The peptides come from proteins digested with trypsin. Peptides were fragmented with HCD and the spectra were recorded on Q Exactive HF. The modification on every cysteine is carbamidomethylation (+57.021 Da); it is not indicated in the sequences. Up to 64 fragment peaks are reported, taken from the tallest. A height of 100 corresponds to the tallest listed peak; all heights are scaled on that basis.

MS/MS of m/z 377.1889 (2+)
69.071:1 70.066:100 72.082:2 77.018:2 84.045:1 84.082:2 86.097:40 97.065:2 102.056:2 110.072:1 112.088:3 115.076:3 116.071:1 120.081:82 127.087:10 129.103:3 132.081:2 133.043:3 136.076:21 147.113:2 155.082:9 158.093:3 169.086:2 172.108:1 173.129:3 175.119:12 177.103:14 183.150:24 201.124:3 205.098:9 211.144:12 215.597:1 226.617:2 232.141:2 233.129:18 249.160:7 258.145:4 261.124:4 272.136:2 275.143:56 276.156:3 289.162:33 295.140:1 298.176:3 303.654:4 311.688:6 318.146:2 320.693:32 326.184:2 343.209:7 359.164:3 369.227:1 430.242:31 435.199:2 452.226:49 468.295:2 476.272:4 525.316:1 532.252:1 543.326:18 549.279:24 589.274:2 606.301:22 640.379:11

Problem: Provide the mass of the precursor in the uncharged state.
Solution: Result 752.363 Da; calc: (m/z − 1.00728) × 2.

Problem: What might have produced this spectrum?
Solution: FGPYGGR
Confidence: 0.99

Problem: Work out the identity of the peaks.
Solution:
immonium P 70.066
immonium R-NH3 112.088
immonium F 120.081
int. GP-CO 127.087
immonium Y 136.076
int. GP 155.082
y(1)-NH3 158.093
y(1) 175.119
a(2) 177.103
b(2) 205.098
y(4)++ 226.617
y(2) 232.141
int. PY-CO 233.129
int. PY 261.124
y(3)-NH3 272.136
y(5)++ 275.143
y(3) 289.162
y(6)-NH3++ 295.140
y(6)++ 303.654
int. GPY 318.146
y(4)-NH3 435.199
y(4) 452.226
y(5)-NH3 532.252
y(5) 549.279
y(6)-NH3 589.274
y(6) 606.301
Further peaks fit a co-eluting peptide: IPLSPAR, charge 2, m/z 377.24; its peaks: b(2) 211.144, y(3) 343.209, y(4) 430.242, y(5) 543.326, y(6) 640.379